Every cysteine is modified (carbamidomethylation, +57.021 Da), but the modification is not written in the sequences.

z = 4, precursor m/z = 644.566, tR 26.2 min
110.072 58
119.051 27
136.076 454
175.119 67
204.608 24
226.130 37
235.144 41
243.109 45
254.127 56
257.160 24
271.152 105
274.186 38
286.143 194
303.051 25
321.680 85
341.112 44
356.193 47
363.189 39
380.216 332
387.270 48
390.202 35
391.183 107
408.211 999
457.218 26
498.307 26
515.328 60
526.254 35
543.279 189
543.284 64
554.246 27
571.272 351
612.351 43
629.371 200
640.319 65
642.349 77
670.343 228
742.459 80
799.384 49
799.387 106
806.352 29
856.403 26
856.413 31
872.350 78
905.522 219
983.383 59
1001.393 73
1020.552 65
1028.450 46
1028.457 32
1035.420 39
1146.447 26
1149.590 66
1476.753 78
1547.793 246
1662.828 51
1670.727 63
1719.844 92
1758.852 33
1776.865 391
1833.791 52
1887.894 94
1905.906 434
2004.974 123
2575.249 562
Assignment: RNHYVEGGDAGNREDYINQLVR (very strong)
PTMs: none
Formula: C108H167N37O37
Theoretical neutral mass: 2574.2324 Da
Share of listed intensity explained: 87%
Cleavages seen: 18 of 21
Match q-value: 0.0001
Observed mass: 2574.235 Da
Order taken from the database: R1-N2, G11-R13
What each peak is: 110.072 -> imm. H, 136.076 -> imm. Y, 175.119 -> y1, 204.608 -> b3^2+, 243.109 -> internal-NQ, 254.127 -> b2-17, 257.160 -> y2-17, 271.152 -> b2, 274.186 -> y2, 286.143 -> b4^2+, 356.193 -> internal-INQ, 380.216 -> a3, 387.270 -> y3, 390.202 -> b3-18, 391.183 -> b3-17, 408.211 -> b3, 457.218 -> b8^2+, 498.307 -> y4-17, 515.328 -> y4, 543.279 -> a4, 554.246 -> b4-17, 571.272 -> b4, 612.351 -> y5-17, 629.371 -> y5, 642.349 -> a5, 670.343 -> b5, 742.459 -> y6, 799.384 -> b6, 856.403 -> b7, 905.522 -> y7, 1020.552 -> y8, 1028.457 -> b9, 1149.590 -> y9, 1476.753 -> y12, 1547.793 -> y13, 1662.828 -> y14, 1670.727 -> b15, 1719.844 -> y15, 1758.852 -> y16-18, 1776.865 -> y16, 1833.791 -> b16, 1887.894 -> y17-18, 1905.906 -> y17, 2004.974 -> y18, 2575.249 -> prec

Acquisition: The study asks how after-ripening, which reduces grain dormancy, changes phosphosignaling in barley embryos during water imbibition. Freshly harvested and after-ripened half-grains were imbibed for 0, 1, 3 and 10 h, and the phosphoproteomes of the dissected embryos were compared. Proteolysis was carried out with trypsin. Acquisition instrument: TripleTOF 5600.